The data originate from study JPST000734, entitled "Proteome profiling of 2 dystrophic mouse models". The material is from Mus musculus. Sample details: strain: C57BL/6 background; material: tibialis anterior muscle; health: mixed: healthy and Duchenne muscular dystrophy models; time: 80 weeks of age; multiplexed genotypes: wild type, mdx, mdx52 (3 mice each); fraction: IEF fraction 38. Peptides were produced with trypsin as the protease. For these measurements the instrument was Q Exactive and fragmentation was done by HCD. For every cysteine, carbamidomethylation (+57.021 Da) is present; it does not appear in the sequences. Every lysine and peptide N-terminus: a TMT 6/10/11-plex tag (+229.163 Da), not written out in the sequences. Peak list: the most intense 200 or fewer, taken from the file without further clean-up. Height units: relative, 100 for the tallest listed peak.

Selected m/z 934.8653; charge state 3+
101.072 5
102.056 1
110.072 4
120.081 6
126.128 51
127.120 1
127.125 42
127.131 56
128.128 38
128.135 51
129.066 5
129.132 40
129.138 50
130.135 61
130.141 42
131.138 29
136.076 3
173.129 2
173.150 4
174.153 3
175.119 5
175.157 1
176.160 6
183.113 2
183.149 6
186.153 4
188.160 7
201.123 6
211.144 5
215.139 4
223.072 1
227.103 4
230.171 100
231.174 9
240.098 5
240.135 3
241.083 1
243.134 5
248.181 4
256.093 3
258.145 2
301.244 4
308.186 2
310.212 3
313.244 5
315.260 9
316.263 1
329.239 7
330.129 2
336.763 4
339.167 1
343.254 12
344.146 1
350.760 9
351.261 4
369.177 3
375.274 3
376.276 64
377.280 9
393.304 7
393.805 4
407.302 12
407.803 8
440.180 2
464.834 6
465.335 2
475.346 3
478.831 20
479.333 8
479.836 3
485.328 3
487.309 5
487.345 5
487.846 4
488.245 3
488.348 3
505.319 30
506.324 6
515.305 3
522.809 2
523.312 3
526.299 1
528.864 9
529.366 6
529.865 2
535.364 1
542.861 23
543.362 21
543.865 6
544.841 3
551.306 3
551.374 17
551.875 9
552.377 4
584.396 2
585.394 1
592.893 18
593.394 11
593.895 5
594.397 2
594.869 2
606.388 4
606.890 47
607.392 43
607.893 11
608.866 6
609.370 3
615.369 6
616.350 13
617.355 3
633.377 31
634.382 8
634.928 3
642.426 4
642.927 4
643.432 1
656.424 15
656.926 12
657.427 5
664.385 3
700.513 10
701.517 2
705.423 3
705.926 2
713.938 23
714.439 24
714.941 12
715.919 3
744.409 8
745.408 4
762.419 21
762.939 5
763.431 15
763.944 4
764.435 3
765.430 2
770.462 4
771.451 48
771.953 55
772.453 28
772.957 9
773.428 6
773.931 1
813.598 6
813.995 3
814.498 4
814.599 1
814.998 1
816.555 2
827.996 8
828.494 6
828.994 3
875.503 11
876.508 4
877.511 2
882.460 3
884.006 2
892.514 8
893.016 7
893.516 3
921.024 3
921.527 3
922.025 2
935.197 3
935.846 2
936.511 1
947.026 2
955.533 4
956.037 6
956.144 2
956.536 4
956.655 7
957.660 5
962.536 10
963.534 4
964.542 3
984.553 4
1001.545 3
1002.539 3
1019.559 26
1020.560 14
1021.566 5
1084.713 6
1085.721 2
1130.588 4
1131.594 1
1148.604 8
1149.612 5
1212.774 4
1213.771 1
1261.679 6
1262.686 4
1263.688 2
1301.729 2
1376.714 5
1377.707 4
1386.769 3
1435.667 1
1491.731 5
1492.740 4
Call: IKLE(+14.02)QQVDDLEGSLEQEK (0.90)
Modified residues: methylation on E4
Theoretical neutral mass: 2801.5631 Da
Precursor error: +3.9 ppm
Explained intensity: 81%
Explained peaks: Imm-Q (101.072) | Imm-E (102.056) | tag reporter (126.128) | tag reporter (127.120) | tag reporter (127.125) | tag reporter (127.131) | tag reporter (128.128) | tag reporter (128.135) | tag reporter (129.132) | tag reporter (129.138) | tag reporter (130.135) | tag reporter (130.141) | tag reporter (131.138) | internal SL-CO (173.129) | internal SL-H2O (183.113) | internal SL (201.123) | internal LE-CO (215.139) | cleaved tag (230.171) | cleaved tag M+1 (231.174) | internal GSL-H2O (240.135) | internal LE (243.134) | internal GSL (258.145) | y3-H2O++ (308.186) | a1+ (315.260) | a1+ M+1 (316.263) | internal VDD (330.129) | b1+ (343.254) | internal DDL (344.146) | b2++ (350.760) | b2++ M+1 (351.261) | y1+ (376.276) | y1+ M+1 (377.280) | b3++ (407.302) | b3++ M+1 (407.803) | b4++ (478.831) | b4++ M+1 (479.333) | b4++ M+2 (479.836) | y2-H2O+ (487.309) | y2+ (505.319) | y2+ M+1 (506.324) | b5++ (542.861) | b5++ M+1 (543.362) | b5++ M+2 (543.865) | b6++ (606.890) | b6++ M+1 (607.392) | b6++ M+2 (607.893) | y3-H2O+ (615.369) | y3-NH3+ (616.350) | y3-NH3+ M+1 (617.355) | y3+ (633.377) | y3+ M+1 (634.382) | b7++ (656.424) | b7++ M+1 (656.926) | b7++ M+2 (657.427) | b2+ (700.513) | b2+ M+1 (701.517) | b8-NH3++ (705.423) | b8-NH3++ M+1 (705.926) | b8++ (713.938) | b8++ M+1 (714.439) | b8++ M+2 (714.941) | y4-H2O+ (744.409) | y4-H2O+ M+1 (745.408) | y4+ (762.419) | b9-NH3++ (762.939) | b9++ (771.451) | b9++ M+1 (771.953) | b9++ M+2 (772.453) | b9++ M+3 (772.957) | b3+ (813.598) | b3+ M+1 (814.599) | b10++ (827.996) | b10++ M+1 (828.494) | b10++ M+2 (828.994) | y5+ (875.503) | y5+ M+1 (876.508) | y5+ M+2 (877.511) | b11-NH3++ (884.006) | b11++ (892.514) | b11++ M+1 (893.016) | b11++ M+2 (893.516) | b12++ (921.024) | b12++ M+1 (921.527) | b12++ M+2 (922.025) | b13-H2O++ (955.533) | b13-NH3++ (956.037) | b13-NH3++ M+1 (956.536) | b4+ (956.655) | b4+ M+1 (957.660) | y6+ (962.536) | y6+ M+1 (963.534) | y6+ M+2 (964.542) | y7-H2O+ (1001.545) | y7-NH3+ (1002.539) | y7+ (1019.559) | y7+ M+1 (1020.560) | y7+ M+2 (1021.566) | b5+ (1084.713) | b5+ M+1 (1085.721) | y8-H2O+ (1130.588) | y8-H2O+ M+1 (1131.594) | y8+ (1148.604) | y8+ M+1 (1149.612) | b6+ (1212.774) | b6+ M+1 (1213.771) | y9+ (1261.679) | y9+ M+1 (1262.686) | y9+ M+2 (1263.688) | y10+ (1376.714) | y10+ M+1 (1377.707) | y11+ (1491.731) | y11+ M+1 (1492.740)